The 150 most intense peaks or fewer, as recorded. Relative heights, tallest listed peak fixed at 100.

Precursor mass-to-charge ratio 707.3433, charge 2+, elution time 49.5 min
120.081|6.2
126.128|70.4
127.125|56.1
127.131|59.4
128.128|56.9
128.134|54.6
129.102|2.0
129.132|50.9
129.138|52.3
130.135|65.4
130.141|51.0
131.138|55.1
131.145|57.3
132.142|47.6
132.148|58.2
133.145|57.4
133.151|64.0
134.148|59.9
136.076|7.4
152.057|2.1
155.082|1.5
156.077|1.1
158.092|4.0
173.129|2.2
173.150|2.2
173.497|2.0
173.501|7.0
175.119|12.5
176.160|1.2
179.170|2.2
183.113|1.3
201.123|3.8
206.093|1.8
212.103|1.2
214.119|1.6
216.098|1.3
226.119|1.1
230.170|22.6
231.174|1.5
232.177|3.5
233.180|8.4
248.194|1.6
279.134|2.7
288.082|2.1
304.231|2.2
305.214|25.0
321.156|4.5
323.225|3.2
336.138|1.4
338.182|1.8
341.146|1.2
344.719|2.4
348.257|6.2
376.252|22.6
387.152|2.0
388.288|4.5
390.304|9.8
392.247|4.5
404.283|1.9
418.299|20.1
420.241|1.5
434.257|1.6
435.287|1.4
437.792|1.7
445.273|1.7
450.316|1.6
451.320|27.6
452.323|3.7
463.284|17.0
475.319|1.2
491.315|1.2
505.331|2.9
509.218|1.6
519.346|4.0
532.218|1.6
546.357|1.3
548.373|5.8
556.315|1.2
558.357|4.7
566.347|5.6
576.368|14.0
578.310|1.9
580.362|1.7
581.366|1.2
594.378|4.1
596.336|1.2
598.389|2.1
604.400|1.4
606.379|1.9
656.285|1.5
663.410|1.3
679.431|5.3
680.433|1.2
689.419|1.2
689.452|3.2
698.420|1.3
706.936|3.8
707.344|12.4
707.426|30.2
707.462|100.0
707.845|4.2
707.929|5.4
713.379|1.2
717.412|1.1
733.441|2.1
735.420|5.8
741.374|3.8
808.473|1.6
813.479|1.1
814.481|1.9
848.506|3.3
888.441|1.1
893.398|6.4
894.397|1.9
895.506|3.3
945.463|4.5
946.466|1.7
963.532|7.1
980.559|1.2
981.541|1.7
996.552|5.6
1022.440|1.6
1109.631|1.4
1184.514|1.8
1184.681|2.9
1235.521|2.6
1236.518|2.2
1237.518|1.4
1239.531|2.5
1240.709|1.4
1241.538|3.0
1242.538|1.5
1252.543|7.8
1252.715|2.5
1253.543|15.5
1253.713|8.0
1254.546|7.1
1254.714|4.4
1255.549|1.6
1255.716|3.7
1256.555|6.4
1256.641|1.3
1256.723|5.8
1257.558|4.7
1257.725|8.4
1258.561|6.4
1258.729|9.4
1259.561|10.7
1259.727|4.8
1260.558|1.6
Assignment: [TMTpro]-SEGYFGMYR [strong, 90%]
Modified residues: a TMTpro tag on the N-terminus; Theoretical neutral mass: 1412.6719 Da; Precursor mass error: +0.1 ppm; Backbone bonds with an ion: 8 of 8; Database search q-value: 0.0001; Source protein: Mitochondrial glutamate carrier 1 (Slc25a22, A0A0G2K5L2); Position in protein: 59-67; Species: Rattus norvegicus
Interpreted peaks: 120.08: imm. F, 126.13: reporter ion, 127.13: reporter ion, 127.13: reporter ion, 128.13: reporter ion, 128.13: reporter ion, 129.13: reporter ion, 129.14: reporter ion, 130.14: reporter ion, 130.14: reporter ion, 131.14: reporter ion, 131.15: reporter ion, 132.14: reporter ion, 132.15: reporter ion, 133.15: reporter ion, 133.15: reporter ion, 134.15: reporter ion, 136.08: imm. Y, 158.09: y1-NH3, 175.12: y1, 305.21: whole tag, 321.16: y2-NH3, 338.18: y2, 392.25: b1, 509.22: y4-NH3, 578.31: b3, 656.29: y5-NH3, 707.34: p 2+, 707.85: p 2+ iso1, 713.38: a4, 741.37: b4, 888.44: b5, 893.40: y7, 894.40: y7 iso1, 945.46: b6, 946.47: b6 iso1, 1022.44: y8

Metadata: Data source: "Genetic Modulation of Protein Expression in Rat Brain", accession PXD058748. Organism: Rattus norvegicus. The sample: material: whole brain. enzyme=trypsin. Note that the data were acquired on Orbitrap Fusion with HCD fragmentation.